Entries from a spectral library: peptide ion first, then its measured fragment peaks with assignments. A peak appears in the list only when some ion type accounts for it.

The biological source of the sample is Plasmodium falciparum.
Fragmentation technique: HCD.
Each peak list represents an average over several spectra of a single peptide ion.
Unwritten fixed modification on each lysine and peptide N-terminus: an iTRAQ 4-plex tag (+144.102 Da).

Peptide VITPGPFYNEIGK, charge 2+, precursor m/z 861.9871
136.076 Th / 17 = immonium Y
145.109 Th / 41 = whole tag
155.081 Th / 7 = int(PG)
216.182 Th / 16 = a1
217.133 Th / 6 = int(PF-CO)
244.177 Th / 24 = b1
245.128 Th / 5 = int(PF)
291.214 Th / 36 = y1
348.236 Th / 49 = y2
357.262 Th / 12 = b2
430.313 Th / 7 = a3
440.298 Th / 100 = b3-H2O
458.310 Th / 18 = b3
461.320 Th / 46 = y3
555.362 Th / 8 = b4
556.297 Th / 6 = y8 2+
562.266 Th / 12 = int(PGPFY)
572.354 Th / 8 = y4-H2O
590.364 Th / 19 = y4
612.385 Th / 12 = b5
633.335 Th / 32 = y10 2+
675.344 Th / 7 = y11-NH3 2+
683.861 Th / 9 = y11 2+
687.378 Th / 7 = y5-NH3
704.406 Th / 27 = y5
852.983 Th / 6 = precursor-H2O 2+
867.468 Th / 21 = y6
1014.537 Th / 5 = y7
1265.666 Th / 9 = y10
Est. probability: 99%

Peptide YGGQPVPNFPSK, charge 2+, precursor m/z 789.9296
136.075 Th / 3 = immonium Y
145.108 Th / 23 = whole tag
169.133 Th / 3 = int(PV-CO)
197.128 Th / 3 = int(PV)
212.103 Th / 11 = int(PN)
274.188 Th / 1 = y1-NH3
291.215 Th / 31 = y1
308.173 Th / 7 = b1
359.172 Th / 7 = int(PNF)
360.237 Th / 2 = y2-H2O
378.246 Th / 10 = y2
394.218 Th / 2 = a3
422.216 Th / 17 = b3
457.289 Th / 3 = y3-H2O
475.300 Th / 80 = y3
522.279 Th / 25 = a4
532.263 Th / 1 = b4-H2O
550.274 Th / 100 = b4
555.294 Th / 2 = int(PVPNF)
570.321 Th / 2 = y9-H2O 2+
604.357 Th / 2 = y4-H2O
622.368 Th / 21 = y4
647.328 Th / 11 = b5
718.401 Th / 11 = y5-H2O
729.368 Th / 3 = b6-NH3
736.413 Th / 5 = y5
746.396 Th / 29 = b6
781.418 Th / 7 = precursor-NH3 2+
815.454 Th / 2 = y6-H2O
816.438 Th / 4 = y6-NH3
833.464 Th / 75 = y6
932.532 Th / 4 = y7
957.492 Th / 3 = b8
1012.560 Th / 2 = y8-NH3
1029.585 Th / 16 = y8
Est. probability: 99%